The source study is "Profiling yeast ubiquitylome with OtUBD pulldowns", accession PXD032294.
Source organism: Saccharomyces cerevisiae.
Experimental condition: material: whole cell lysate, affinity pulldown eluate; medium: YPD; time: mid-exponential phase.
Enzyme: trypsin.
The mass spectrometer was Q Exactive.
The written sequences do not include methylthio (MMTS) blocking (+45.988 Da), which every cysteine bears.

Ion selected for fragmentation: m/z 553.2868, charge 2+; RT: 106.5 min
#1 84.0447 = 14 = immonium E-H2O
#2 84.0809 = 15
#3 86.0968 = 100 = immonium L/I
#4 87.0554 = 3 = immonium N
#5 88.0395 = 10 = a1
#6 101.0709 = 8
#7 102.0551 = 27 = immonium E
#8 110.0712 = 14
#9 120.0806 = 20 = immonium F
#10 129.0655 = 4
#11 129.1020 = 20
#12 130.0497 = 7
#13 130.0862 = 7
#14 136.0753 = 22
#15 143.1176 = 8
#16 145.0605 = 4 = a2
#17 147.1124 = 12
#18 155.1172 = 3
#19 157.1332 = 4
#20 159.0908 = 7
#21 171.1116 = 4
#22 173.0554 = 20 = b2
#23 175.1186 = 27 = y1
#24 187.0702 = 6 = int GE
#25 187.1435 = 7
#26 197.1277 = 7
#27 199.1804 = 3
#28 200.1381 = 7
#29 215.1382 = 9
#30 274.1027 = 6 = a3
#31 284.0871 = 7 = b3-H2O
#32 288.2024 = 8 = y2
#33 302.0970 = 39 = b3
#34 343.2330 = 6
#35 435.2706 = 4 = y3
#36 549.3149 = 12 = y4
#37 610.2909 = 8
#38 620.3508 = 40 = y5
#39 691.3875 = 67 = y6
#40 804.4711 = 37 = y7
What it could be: {"DGELAANFLR": 0.99}
PTMs: none; Formula: C48H76N14O16; Monoisotopic mass: 1104.5564 Da; Precursor mass error: +2.4 ppm; Cleavages seen: 8 of 9; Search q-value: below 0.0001; Protein's organism: Saccharomyces cerevisiae; Observed mass: 1104.559 Da